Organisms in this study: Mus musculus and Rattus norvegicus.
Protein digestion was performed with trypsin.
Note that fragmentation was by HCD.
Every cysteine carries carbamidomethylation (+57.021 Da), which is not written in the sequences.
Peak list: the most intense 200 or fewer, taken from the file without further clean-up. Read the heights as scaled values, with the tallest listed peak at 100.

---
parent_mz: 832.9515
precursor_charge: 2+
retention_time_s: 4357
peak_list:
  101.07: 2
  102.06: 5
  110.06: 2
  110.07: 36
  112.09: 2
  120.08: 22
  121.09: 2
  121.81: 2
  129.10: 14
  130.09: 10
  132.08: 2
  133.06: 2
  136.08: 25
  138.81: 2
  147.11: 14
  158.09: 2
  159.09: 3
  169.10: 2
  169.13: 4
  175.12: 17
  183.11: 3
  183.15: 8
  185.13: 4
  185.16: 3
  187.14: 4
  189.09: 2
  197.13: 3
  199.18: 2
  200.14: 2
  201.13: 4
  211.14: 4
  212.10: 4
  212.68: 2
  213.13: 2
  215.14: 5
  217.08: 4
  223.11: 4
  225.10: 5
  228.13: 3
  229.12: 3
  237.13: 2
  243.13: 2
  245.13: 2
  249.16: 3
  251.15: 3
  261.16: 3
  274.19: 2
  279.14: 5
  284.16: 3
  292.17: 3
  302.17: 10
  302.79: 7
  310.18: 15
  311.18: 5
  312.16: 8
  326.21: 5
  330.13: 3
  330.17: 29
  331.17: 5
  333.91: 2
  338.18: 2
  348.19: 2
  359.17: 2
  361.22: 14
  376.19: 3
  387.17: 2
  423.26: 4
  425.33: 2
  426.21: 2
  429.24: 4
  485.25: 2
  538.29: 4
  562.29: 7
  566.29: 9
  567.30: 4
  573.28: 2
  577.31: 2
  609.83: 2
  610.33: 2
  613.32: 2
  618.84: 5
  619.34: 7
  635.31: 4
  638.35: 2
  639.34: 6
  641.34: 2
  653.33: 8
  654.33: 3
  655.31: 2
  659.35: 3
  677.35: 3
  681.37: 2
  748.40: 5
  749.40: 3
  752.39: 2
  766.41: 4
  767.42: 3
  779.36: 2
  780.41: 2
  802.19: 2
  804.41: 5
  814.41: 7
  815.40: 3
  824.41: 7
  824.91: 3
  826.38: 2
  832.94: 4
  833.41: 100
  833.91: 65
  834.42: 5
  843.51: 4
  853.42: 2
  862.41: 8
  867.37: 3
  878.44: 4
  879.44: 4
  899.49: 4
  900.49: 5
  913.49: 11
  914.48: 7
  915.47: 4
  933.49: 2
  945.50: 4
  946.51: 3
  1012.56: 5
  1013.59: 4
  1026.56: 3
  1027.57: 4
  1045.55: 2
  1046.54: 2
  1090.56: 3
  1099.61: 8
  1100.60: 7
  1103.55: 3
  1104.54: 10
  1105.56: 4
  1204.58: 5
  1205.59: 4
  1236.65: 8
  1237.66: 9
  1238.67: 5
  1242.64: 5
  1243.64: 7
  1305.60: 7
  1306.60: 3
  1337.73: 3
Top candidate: (fo)-STLVHSLFLTDLYK (prob. 85%); or something else (prob. 15%)
PTMs: formylation on the N-terminus; Formula: C78H121N17O23; Error: +3.8 ppm; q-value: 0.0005
Peak identities: 147.11 (y1), 310.18 (y2), 423.26 (y3), 538.29 (y4), 639.34 (y5), 899.49 (y7), 1099.61 (y9), 1236.65 (y10), 618.84 (y10^2+), 217.08 (b2), 330.17 (b3), 429.24 (b4), 566.29 (b5), 653.33 (b6), 766.41 (b7), 913.49 (b8), 1026.56 (b9), 1242.64 (b11), 129.10 (y1-H2O), 130.09 (y1-NH3), 292.17 (y2-H2O), 609.83 (y10-H2O^2+), 312.16 (b3-H2O), 635.31 (b6-H2O), 748.40 (b7-H2O), 1337.73 (b12-H2O), 189.09 (a2), 302.17 (a3), 183.11 (int SL-H2O), 187.14 (int TL-CO), 197.13 (int TL-H2O), 201.13 (int SL), 215.14 (int TL), 225.10 (int HS), 229.12 (int DL), 237.13 (int VH), 261.16 (int LF), 338.18 (int HSL), 348.19 (int SLF), 485.25 (int HSLF), 110.07 (immonium H), 120.08 (immonium F), 136.08 (immonium Y), 121.09 (immonium F 13C), 331.17 (b3 13C), 567.30 (b5 13C), 610.33 (y10-H2O^2+ 13C), 619.34 (y10^2+ 13C), 654.33 (b6 13C), 749.40 (b7-H2O 13C), 767.42 (b7 13C), 914.48 (b8 13C), 1027.57 (b9 13C), 1237.66 (y10 13C), 1238.67 (y10 13C2), 1243.64 (b11 13C)